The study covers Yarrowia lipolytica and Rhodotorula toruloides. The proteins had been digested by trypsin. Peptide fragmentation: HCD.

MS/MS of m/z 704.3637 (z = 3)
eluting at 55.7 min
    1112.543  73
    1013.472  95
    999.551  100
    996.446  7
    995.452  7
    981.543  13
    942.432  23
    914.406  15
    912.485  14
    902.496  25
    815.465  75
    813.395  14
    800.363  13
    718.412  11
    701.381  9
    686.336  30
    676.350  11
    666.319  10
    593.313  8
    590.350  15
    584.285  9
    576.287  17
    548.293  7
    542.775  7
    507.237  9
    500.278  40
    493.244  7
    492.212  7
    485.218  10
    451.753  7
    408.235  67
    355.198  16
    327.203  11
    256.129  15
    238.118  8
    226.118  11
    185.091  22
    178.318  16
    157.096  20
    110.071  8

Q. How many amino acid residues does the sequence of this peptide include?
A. It has 19 residues.

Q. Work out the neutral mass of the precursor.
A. Take the m/z, subtract 1.00728, multiply what remains by 3, and you get 2110.069 Da.

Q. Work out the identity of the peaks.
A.
590.350  y5
718.412  y6
815.465  y7
408.235  y7²⁺
902.496  y8
451.753  y8²⁺
999.551  y9
500.278  y9²⁺
666.319  b6
813.395  b7
942.432  b8
1013.472  b9
507.237  b9²⁺
1112.543  b10
701.381  y6-NH3
981.543  y9-H2O
995.452  b9-H2O
996.446  b9-NH3
157.096  internal PS-CO
185.091  internal PS
226.118  internal PQ
355.198  internal AVPS
485.218  internal HFEA
110.071  imm(H)

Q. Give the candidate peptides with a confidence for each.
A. VNDTVHFEAVPSPQTLQTK (confidence 99%)